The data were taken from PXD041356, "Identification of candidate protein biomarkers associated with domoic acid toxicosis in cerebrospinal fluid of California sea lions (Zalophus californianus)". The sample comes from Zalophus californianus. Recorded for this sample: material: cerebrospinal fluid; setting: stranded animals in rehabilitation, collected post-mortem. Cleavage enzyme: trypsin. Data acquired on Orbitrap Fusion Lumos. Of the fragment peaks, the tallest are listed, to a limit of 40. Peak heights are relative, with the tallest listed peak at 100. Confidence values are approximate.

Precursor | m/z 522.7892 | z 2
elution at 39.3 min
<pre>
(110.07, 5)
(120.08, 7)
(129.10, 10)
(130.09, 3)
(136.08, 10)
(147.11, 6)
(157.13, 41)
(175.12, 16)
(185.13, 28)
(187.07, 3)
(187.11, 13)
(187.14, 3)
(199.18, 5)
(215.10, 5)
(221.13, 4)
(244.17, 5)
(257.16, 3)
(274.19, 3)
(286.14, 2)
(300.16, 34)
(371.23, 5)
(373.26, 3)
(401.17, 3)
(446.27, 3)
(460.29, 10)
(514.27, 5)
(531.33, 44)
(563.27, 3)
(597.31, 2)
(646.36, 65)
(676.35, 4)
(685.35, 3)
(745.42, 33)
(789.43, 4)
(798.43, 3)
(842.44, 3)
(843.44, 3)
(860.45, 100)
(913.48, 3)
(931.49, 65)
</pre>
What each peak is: {"y1 +R": 175.12, "y2 +V": 274.19, "y3 +V": 373.26, "y4 +S": 460.29, "y5 +A": 531.33, "y6 +D": 646.36, "y7 +V": 745.42, "y8 +D": 860.45, "y9 +A": 931.49, "b2 +IA": 185.13, "b3 +D": 300.16, "y2-NH3": 257.16, "y8-H2O": 842.44, "y9-H2O": 913.48, "a2": 157.13, "precursor-NH3++": 514.27, "internal AD": 187.07, "internal SV": 187.11, "internal DV": 215.10, "internal ADV": 286.14, "internal ADVD": 401.17}
Rank 1: IADVDASVVR
How sure: 0.99
Molecular formula: C44H77N13O16
Mass error: +2.6 ppm
Share of listed intensity explained: 85%
Backbone bonds with an ion: 9 of 9
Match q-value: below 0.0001
Species: Zalophus californianus
Observed mass: 1043.564 Da
Stretches of unproven order: none